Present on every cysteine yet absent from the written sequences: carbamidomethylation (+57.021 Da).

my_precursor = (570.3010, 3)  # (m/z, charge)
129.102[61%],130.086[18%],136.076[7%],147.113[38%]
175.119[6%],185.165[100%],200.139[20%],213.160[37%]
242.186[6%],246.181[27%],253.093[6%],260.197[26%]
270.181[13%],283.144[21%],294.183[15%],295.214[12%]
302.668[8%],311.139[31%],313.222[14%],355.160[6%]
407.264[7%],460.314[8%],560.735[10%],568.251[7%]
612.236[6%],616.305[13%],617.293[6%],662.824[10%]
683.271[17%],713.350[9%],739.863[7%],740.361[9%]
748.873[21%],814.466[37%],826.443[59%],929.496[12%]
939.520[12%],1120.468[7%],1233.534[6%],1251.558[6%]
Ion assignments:
147.113 → y_1 +K
246.181 → y_2 +V
460.314 → y_4 +TI
814.466 → y_7 +PQE
929.496 → y_8 +D
662.824 → y_12^2
713.350 → y_13^2 +T
748.873 → y_14^2 +A
213.160 → b_2 +VL
129.102 → y_1-H2O
130.086 → y_1-NH3
739.863 → y_14-H2O^2
740.361 → y_14-NH3^2
185.165 → a_2
253.093 → HD internal
355.160 → PQE internal
What it could be:
1. VLATNSGHDPQETIVK [almost certain]
Formula: C73H121N21O26
Monoisotopic mass: 1707.8792 Da
Mass error: +1.2 ppm
Intensity explained: 55%
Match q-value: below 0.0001
Protein: T complex protein 1 subunit zeta (EmuJ_000140900, A0A077RCZ4)
Protein positions: 459-474
Organism: Echinococcus multilocularis

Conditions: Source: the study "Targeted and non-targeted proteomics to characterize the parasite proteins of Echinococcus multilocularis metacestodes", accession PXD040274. This one is from Echinococcus multilocularis. Sample details: material: metacestode vesicle tissue; method: nanoLC C18, Q Exactive, data-dependent label-free. For digestion, trypsin was used. Fragmented by HCD.